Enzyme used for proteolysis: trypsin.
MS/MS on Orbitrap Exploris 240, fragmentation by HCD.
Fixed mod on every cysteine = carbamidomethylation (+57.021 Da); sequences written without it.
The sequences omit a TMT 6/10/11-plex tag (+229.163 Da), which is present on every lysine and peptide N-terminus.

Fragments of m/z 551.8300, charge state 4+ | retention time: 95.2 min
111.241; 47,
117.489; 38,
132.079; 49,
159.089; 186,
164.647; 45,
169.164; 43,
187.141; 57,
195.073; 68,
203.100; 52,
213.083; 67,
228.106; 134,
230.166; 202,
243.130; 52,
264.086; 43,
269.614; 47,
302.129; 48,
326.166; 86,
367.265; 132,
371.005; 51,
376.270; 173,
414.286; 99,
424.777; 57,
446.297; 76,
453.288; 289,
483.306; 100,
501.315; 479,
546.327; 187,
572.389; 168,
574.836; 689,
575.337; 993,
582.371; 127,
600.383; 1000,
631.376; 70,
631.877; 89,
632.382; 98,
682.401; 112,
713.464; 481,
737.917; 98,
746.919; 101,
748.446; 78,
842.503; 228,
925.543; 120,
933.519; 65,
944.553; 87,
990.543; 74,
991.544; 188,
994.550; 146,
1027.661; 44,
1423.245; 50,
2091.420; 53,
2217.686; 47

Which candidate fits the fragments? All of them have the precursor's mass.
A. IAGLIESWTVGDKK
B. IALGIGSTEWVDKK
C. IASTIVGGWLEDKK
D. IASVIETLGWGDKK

It is D, IASVIETLGWGDKK. Matched b and y fragment ions: 5 for A, 6 for B, 5 for C and 12 for D.

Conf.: 0.99
Annotated peaks: 159.089 imm. W, 230.166 whole tag, 243.130 IE internal, 367.265 y(2)++, 376.270 y(1), 414.286 b(2), 424.777 y(3)++, 453.288 y(4)++, 483.306 b(3)-H2O, 501.315 b(3), 546.327 y(5)++, 572.389 a(4), 574.836 y(6)++, 582.371 b(4)-H2O, 600.383 b(4), 631.376 y(7)++, 631.877 y(7)++ M+1, 632.382 y(7)++ M+2, 713.464 b(5), 842.503 b(6), 925.543 b(7)-H2O